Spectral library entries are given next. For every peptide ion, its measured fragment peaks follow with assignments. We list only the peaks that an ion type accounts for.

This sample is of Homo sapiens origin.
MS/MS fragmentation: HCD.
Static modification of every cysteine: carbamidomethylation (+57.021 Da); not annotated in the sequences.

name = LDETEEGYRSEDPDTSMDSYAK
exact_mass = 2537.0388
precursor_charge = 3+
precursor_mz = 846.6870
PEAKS
> 201.123 [45] (a2)
> 213.087 [29] (internal-DP)
> 218.149 [21] (y2)
> 229.118 [74] (b2)
> 231.097 [21] (internal-ET)
> 245.076 [22] (internal-DE)
> 358.159 [34] (b3)
> 441.198 [22] (b4-18)
> 468.248 [39] (y4)
> 557.739 [28] (y10^2)
> 703.782 [9] (b12-18^2)
> 801.341 [38] (y7)
> 902.387 [37] (y8)
> 911.385 [38] (y16^2)
> 975.901 [42] (y17^2)
> 976.403 [59] (y17^2 iso1)
> 1040.435 [33] (y18^2)
> 1081.934 [9] (y19-18^2)
> 1090.947 [55] (y19^2)
> 1114.469 [100] (y10)
> 1146.466 [10] (y20-18^2)
> 1146.963 [24] (y20-17^2)
> 1155.453 [42] (y20^2)
> 1196.468 [29] (b21^2)
> 1212.987 [45] (y21^2)
> 1424.587 [18] (b12)
//
Assignment confidence: 99%

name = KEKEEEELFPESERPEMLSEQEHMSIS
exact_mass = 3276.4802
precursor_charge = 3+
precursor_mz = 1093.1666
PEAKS
> 240.133 [22] (b2-18)
> 386.237 [11] (b3)
> 497.272 [14] (b4-18)
> 515.284 [6] (b4)
> 574.264 [23] (y5)
> 686.317 [9] (b11-17^2)
> 773.368 [16] (b6)
> 880.922 [10] (b14^2)
> 902.396 [20] (b7)
> 942.415 [14] (y8-18)
> 945.415 [10] (y16^2)
> 1007.459 [12] (y25^3)
> 1049.475 [16] (y18-18^2)
> 1050.465 [17] (b17-18^2)
> 1058.478 [100] (y18^2)
> 1087.170 [17] (precursor-18^3)
> 1087.495 [58] (precursor-17^3)
> 1116.026 [12] (b18^2)
> 1132.000 [18] (y19^2)
> 1162.559 [44] (b9)
> 1224.058 [10] (b20^2)
> 1288.096 [15] (b21^2)
> 1317.581 [10] (y22^2)
> 1352.620 [46] (b22^2)
> 1382.103 [9] (y23^2)
> 1446.621 [12] (y24^2)
//
Assignment confidence: 99%

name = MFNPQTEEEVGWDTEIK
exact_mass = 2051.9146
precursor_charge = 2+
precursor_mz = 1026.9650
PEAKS
> 147.112 [19] (y1)
> 198.124 [7] (internal-PQ-28)
> 212.103 [6] (internal-NP)
> 217.080 [5] (internal-DT)
> 226.118 [50] (internal-PQ)
> 231.096 [5] (internal-TE)
> 251.121 [67] (a2)
> 260.196 [23] (y2)
> 262.117 [22] (internal-FN)
> 279.115 [39] (b2)
> 309.155 [6] (internal-PQT-18)
> 327.167 [25] (internal-PQT)
> 340.159 [13] (internal-NPQ)
> 389.239 [13] (y3)
> 393.157 [36] (b3)
> 456.208 [6] (internal-PQTE)
> 490.284 [38] (y4)
> 585.248 [14] (internal-PQTEE)
> 601.240 [15] (b5-17)
> 605.315 [30] (y5)
> 714.291 [12] (internal-PQTEEE)
> 773.356 [12] (y13-18^2)
> 791.396 [22] (y6)
> 821.880 [30] (y14-18^2)
> 830.887 [90] (y14^2)
> 848.413 [100] (y7)
> 887.912 [6] (y15^2)
> 947.485 [42] (y8)
> 960.382 [5] (b8-17)
> 1076.523 [30] (y9)
> 1188.535 [6] (y10-17)
> 1205.561 [41] (y10)
> 1334.597 [41] (y11)
> 1435.659 [73] (y12)
> 1546.689 [15] (y13-17)
> 1563.708 [11] (y13)
> 1660.761 [57] (y14)
//
Assignment confidence: 99%